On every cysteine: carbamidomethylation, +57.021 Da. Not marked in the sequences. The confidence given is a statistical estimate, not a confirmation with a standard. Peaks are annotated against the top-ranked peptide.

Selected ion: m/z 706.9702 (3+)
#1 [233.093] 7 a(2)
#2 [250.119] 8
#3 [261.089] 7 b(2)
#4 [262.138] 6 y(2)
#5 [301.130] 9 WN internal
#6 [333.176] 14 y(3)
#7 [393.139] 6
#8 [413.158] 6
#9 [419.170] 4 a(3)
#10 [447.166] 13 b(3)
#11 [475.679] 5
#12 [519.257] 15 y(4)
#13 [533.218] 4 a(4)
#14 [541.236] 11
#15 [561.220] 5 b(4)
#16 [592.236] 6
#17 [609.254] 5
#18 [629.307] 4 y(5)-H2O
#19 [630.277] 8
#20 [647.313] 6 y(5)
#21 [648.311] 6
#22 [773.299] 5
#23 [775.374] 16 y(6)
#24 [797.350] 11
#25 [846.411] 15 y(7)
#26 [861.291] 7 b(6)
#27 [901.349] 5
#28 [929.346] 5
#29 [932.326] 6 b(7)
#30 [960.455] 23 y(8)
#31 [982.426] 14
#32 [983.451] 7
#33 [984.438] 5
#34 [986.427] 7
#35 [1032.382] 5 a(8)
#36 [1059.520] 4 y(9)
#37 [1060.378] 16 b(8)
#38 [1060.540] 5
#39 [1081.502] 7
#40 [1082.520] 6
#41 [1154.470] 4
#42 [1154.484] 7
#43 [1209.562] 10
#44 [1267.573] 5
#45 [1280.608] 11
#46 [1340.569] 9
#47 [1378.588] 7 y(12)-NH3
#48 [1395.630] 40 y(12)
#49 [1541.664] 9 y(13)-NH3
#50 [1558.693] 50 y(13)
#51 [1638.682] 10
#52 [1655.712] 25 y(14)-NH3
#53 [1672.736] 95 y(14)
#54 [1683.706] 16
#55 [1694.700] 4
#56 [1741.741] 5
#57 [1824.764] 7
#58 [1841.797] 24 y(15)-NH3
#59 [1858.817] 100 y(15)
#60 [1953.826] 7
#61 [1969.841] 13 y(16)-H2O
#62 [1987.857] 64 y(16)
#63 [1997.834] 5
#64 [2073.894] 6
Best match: MEWNYDAQVNAQQWADK with a sodium ion in place of a proton (+21.982 Da); the site is not settled
Reliability: 0.90
Protein match: Cysteine-rich secretory protein 1 (Crisp1, Q03401)
Protein positions: 63-79
Observed mass: 2117.889 Da

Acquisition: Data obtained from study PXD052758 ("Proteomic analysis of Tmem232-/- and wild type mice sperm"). This one is from Mus musculus. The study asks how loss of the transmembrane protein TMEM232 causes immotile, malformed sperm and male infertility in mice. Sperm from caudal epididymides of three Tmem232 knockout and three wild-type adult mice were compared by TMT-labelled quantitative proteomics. Sample details: material: sperm from caudal epididymis; time: 8 weeks old; multiplexed genotypes: Tmem232 knockout and wild type. Protein cleavage by trypsin. The peptides were measured on timsTOF Pro. The software merged each recognised isotope cluster into one peak at charge 1.